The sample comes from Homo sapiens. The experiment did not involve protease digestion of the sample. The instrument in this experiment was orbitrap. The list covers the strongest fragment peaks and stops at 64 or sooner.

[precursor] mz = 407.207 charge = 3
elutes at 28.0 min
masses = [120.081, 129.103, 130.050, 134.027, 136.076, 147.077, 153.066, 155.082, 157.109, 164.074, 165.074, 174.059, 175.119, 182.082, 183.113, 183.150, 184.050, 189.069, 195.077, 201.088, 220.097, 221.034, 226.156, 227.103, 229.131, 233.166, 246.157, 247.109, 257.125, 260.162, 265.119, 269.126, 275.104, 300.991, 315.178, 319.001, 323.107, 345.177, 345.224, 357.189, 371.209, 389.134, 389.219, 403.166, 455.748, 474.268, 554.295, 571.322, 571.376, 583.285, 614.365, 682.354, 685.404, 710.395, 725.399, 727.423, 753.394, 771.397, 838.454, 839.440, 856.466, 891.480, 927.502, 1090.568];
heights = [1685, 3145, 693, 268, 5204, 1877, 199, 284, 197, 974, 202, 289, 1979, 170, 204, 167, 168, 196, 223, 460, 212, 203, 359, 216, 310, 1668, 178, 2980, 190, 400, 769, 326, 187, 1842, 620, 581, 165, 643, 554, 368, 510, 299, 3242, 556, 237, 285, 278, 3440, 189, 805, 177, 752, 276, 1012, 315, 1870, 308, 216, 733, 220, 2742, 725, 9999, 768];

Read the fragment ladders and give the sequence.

The precursor ion at m/z 407.207 carries charge 3+, so its neutral mass is 1218.599 Da.

Take water plus a proton (19.018) as the start and read the y series from the C-terminus:
y1 175.119: +156.101 = R
y2 246.157: +71.038 = A
y3 345.224: +99.067 = V
y4 474.268: +129.044 = E
y5 571.322: +97.054 = P
y6 727.423: +156.101 = R
y7 856.466: +129.043 = E
y8 927.502: +71.036 = A
y9 1090.568: +163.066 = Y
Beyond the last y ion, up to the whole peptide (MH+): 129.04 = E

The peptide comes out as EYAERPEVAR, calculated mass 1218.599 Da.

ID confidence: 99%
Matched peaks: {"927.50": "y(8)", "136.08": "immonium Y", "571.32": "y(5)", "856.47": "y(7)", "175.12": "y(1)", "727.42": "y(6)", "710.40": "y(6)-17", "265.12": "a(2)", "1090.57": "y(9)", "838.45": "y(7)-18", "345.22": "y(3)", "201.09": "int. AE", "357.19": "int. AER", "229.13": "y(2)-17", "474.27": "y(4)", "554.30": "y(5)-17", "839.44": "y(7)-17", "227.10": "int. PE", "157.11": "y(1)-18", "275.10": "b(2)-18", "246.16": "y(2)"}